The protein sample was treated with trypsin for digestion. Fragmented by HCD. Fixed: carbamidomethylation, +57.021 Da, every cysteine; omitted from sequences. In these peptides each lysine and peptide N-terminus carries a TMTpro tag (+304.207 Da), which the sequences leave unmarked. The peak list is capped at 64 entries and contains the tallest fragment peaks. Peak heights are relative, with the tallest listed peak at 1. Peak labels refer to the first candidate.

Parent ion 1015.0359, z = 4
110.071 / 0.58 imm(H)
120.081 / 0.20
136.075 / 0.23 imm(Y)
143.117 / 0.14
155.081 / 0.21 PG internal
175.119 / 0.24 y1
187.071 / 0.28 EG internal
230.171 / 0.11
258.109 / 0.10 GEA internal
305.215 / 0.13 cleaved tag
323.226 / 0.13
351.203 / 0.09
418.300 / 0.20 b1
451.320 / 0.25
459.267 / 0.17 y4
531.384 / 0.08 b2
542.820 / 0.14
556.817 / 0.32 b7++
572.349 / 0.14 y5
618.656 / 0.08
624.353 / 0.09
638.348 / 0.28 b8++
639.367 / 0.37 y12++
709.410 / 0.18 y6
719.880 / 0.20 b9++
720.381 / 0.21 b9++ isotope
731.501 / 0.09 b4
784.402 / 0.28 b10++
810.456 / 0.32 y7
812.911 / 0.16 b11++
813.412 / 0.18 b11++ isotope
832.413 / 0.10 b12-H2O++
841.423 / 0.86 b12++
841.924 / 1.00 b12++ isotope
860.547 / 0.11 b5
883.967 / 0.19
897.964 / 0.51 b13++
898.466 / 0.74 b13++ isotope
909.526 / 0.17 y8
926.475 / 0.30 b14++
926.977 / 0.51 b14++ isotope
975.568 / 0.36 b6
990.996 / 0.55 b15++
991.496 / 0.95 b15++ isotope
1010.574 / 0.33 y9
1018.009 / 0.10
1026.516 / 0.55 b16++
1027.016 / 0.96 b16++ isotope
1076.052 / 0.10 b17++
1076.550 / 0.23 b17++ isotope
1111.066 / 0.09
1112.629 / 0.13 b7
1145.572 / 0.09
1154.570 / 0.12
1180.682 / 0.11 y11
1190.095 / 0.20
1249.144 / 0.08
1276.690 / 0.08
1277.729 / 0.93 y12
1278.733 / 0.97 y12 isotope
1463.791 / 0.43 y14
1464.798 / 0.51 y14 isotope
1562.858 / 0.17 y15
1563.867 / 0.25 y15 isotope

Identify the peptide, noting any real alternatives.
ILTVEDHYYEGGIGEAVSSAVVGEPGITVTHLAVNR (confidence 0.99)

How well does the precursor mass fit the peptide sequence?
The theoretical value, m/z 1015.0355, yields a relative error of +0.4 ppm.